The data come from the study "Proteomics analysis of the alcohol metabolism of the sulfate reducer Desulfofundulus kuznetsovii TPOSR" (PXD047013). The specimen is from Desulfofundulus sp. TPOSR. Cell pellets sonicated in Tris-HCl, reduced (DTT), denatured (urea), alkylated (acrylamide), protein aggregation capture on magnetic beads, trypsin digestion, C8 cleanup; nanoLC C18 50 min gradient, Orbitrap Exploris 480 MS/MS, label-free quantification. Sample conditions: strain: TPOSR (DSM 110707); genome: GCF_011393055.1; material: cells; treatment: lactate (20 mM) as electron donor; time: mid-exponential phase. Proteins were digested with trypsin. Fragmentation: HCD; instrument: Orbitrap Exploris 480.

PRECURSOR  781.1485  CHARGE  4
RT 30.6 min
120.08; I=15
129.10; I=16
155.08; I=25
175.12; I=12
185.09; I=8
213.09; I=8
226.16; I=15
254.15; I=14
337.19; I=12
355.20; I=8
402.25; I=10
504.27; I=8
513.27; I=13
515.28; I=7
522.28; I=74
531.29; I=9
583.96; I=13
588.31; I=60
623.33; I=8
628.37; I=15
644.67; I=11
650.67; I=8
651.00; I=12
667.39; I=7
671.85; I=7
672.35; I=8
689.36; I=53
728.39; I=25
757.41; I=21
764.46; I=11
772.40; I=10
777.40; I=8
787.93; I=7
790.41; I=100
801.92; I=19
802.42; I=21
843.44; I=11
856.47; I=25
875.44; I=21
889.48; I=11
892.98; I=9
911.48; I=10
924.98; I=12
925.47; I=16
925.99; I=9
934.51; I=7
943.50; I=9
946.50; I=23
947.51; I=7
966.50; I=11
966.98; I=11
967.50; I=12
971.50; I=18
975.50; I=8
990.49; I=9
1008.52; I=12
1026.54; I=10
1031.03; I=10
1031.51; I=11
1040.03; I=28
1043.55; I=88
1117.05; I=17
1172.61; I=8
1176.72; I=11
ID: MNKILEVDRENLFM(+15.99)VTEPGVTTGEVQR (prob. 0.99)
Mods: oxidation on M14 | Precursor error: +2.1 ppm | Bonds covered: 16 of 26 | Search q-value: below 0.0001 | From protein: FAD-binding protein (GFC01_11545, A0A6N7IS55) | Precursor neutral mass: 3120.565 Da
Annotated peaks:
  175.12 y1+ +R
  402.25 y3+ +VQ
  531.29 y4+ +E
  588.31 y5+ +G
  689.36 y6+ +T
  790.41 y7+ +T
  889.48 y8+ +V
  946.50 y9+ +G
  1043.55 y10+ +P
  522.28 y10++
  1172.61 y11+ +E
  943.50 b8+
  671.85 b11++ +REN
  728.39 b12++ +L
  801.92 b13++ +F
  875.44 b14++ +M(+15.99)
  583.96 b14+++
  924.98 b15++ +V
  975.50 b16++ +T
  650.67 b16+++
  1040.03 b17++ +E
  1117.05 b19++ +PG
  513.27 y4-H2O+
  772.40 y7-H2O+
  1026.54 y10-NH3+
  925.47 b8-H2O+
  966.50 b16-H2O++
  966.98 b16-NH3++
  1031.03 b17-H2O++
  1031.51 b17-NH3++
  155.08 internal-PG
  254.15 internal-PGV
  355.20 internal-PGVT
  120.08 F immonium
  651.00 b16+++ M+1
  672.35 b11++ M+1
  802.42 b13++ M+1